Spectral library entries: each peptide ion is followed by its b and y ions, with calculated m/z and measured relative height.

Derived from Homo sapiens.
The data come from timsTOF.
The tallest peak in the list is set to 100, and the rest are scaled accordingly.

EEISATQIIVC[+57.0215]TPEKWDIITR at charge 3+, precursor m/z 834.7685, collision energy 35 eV
259.0925 60 b2+
372.1765 37 b3+
459.2086 12 b4+
709.8585 45 y11++
759.3927 60 y12++
803.4410 13 y6+
815.9347 100 y13++
872.4767 54 y14++
936.5060 43 y15++
985.5201 41 b9+
987.0298 30 y16++
1022.5484 58 y17++
1057.5273 54 b18++
1066.0645 72 y18++
1084.5885 53 b10+
1122.6064 13 y19++

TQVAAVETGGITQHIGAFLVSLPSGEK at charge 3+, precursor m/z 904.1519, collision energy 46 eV
230.1135 49 b2+
329.1819 27 b3+
333.1768 31 y3+
400.2191 40 b4+
420.2089 32 y4+
471.2562 32 b5+
517.2617 45 y5+
630.3457 100 y6+
699.3672 54 b7+
717.3777 33 y7+
816.4462 43 y8+
842.4568 57 y16++
857.4363 7 b9+
914.4578 25 b10+
929.5302 5 y9+
956.0204 29 y19++
1006.5442 36 y20++
1071.0656 10 y21++
1076.5986 24 y10+
1120.5997 32 y22++
1156.1183 36 y23++
1191.6368 40 y24++
1204.6572 24 y12+
1241.1710 21 y25++

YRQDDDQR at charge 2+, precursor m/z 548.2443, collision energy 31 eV
303.1775 73 y2+
533.2314 19 y4+
563.2573 48 b4+
648.2584 79 y5+
678.2842 14 b5+
776.3170 40 y6+
793.3111 100 b6+

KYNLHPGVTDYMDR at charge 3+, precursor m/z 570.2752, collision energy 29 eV
405.7165 36 b7++
519.2925 15 b4+
527.2371 100 y9++
584.2497 21 y4+
595.7666 32 y10++
656.3515 61 b5+
699.2767 10 y5+
709.3301 44 y12++
710.3399 35 b12++
790.8618 23 y13++
800.3243 45 y6+
956.4142 10 y8+
1053.4669 17 y9+

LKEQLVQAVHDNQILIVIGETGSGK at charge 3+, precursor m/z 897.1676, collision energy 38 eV
371.2289 19 b3+
449.2354 47 y5+
499.2875 38 b4+
573.8351 16 b10++
578.2780 47 y6+
612.3715 40 b5+
635.2995 14 y7+
748.3835 22 y8+
752.3994 59 b13++
808.9414 100 b14++
847.4520 65 y9+
960.5360 42 y10+
971.5596 23 b17++
1028.1017 39 b18++
1039.5657 26 y20++
1056.6124 34 b19++
1073.6201 48 y11+
1146.6630 22 b10+
1261.6899 39 b11+

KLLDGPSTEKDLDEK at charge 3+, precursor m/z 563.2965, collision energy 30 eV
242.1863 26 b2+
276.1554 43 y2+
374.1978 78 y6++
391.1823 42 y3+
470.2973 38 b4+
471.2505 40 b9++
504.2664 32 y4+
527.3188 17 b5+
535.2980 20 b10++
581.2853 62 y10++
609.7961 72 y11++
619.2933 54 y5+
667.3095 82 y12++
706.8670 70 b13++
711.4036 50 b7+
723.8516 100 y13++
747.3883 30 y6+
771.3883 33 b14++
780.3936 76 y14++
876.4309 37 y7+
941.4938 18 b9+
977.4786 14 y8+
1064.5106 15 y9+
1161.5634 30 y10+
1333.6118 20 y12+

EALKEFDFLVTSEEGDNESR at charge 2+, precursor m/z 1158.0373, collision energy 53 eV
262.1510 55 y2+
505.2365 88 y4+
571.3086 100 b5+
620.2634 56 y5+
677.2849 85 y6+
718.3770 63 b6+
806.3275 87 y7+
833.4039 57 b7+
935.3701 51 y8+
980.4724 28 b8+
1022.4021 44 y9+
1093.5564 12 b9+
1123.4498 30 y10+
1335.6023 79 y12+
1482.6707 65 y13+